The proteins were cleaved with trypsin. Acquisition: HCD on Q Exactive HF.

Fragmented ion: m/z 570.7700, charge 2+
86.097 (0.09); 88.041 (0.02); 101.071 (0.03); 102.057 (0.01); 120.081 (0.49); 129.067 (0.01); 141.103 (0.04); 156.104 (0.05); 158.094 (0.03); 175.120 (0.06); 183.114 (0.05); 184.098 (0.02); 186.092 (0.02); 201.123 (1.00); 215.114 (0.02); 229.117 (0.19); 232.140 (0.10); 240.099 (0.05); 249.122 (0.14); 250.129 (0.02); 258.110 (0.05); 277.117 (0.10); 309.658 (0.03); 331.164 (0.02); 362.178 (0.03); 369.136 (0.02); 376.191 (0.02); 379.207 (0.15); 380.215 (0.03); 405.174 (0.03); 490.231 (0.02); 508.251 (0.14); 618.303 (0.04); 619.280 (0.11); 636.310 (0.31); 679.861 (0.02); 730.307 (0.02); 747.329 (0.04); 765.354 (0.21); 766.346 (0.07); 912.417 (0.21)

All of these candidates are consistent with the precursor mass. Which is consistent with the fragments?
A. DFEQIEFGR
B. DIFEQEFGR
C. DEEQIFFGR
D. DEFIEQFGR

Option B: DIFEQEFGR. Ion types: b and y; matched: 4 for A, 9 for B, 3 for C and 4 for D.

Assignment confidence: confident, 99%
Interpreted peaks:
ion	m/z
imm. L/I	86.097
a1+	88.041
imm. Q	101.071
imm. F	120.081
y1-NH3+	158.094
y1+	175.120
a2+	201.123
y2-NH3+	215.114
b2+	229.117
y2+	232.140
internal-EQ-H2O	240.099
internal-FE-CO	249.122
internal-EQ	258.110
internal-FE	277.117
y5-H2O++	309.658
y3-NH3+	362.178
b3+	376.191
y3+	379.207
internal-FEQ	405.174
y4+	508.251
y5-H2O+	618.303
y5-NH3+	619.280
y5+	636.310
y6-H2O+	747.329
y6+	765.354
y7+	912.417